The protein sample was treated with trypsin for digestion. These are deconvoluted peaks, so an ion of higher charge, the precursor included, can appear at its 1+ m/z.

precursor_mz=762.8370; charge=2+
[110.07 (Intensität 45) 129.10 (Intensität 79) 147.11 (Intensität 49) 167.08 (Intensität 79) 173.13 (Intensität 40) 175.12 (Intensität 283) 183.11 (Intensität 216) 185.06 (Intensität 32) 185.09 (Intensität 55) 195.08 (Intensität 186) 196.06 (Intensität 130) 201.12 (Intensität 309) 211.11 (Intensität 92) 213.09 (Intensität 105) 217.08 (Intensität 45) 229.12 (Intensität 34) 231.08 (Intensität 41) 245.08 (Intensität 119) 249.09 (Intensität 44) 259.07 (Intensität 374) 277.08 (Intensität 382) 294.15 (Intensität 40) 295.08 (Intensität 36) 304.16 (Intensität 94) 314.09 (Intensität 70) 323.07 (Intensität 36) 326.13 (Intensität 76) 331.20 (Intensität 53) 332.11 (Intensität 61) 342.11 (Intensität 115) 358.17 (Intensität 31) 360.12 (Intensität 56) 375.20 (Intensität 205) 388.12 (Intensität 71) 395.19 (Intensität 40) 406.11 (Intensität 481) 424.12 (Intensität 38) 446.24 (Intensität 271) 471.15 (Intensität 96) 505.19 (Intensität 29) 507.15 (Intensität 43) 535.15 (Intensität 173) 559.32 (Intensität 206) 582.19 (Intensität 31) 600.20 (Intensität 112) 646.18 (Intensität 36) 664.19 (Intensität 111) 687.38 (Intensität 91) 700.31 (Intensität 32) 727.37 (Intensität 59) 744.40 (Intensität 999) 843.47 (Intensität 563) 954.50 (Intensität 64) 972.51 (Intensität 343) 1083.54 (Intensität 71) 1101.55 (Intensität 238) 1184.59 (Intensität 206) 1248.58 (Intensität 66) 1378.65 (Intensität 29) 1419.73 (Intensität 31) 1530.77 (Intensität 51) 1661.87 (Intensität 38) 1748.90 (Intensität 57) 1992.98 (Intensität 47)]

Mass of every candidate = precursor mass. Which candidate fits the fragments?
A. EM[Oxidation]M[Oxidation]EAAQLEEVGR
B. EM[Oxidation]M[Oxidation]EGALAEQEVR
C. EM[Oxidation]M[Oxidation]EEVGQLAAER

Choice C (EM[Oxidation]M[Oxidation]EEVGQLAAER). A count of matched b and y ions gives 6 for A, 6 for B and 13 for C.

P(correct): 0.99
Peak annotations:
- y1, 175.12
- internal-EV-CO, 201.12
- internal-EV-H2O, 211.11
- b2-CH4SO, 213.09
- internal-EV, 229.12
- a2, 249.09
- b2-H2O, 259.07
- b2, 277.08
- internal-M[Oxidation]M[Oxidation], 295.08
- y2, 304.16
- y3-NH3, 358.17
- b3-CH4SO, 360.12
- y3, 375.20
- b3-H2O, 406.11
- b3, 424.12
- y4, 446.24
- internal-M[Oxidation]EEV, 505.19
- b4-H2O, 535.15
- y5, 559.32
- b5-H2O, 664.19
- y6, 687.38
- y7-NH3, 727.37
- y7, 744.40
- y8, 843.47
- y9-H2O, 954.50
- y9, 972.51
- y10-H2O, 1083.54
- y10, 1101.55
- y11-CH4SO, 1184.59
- y11, 1248.58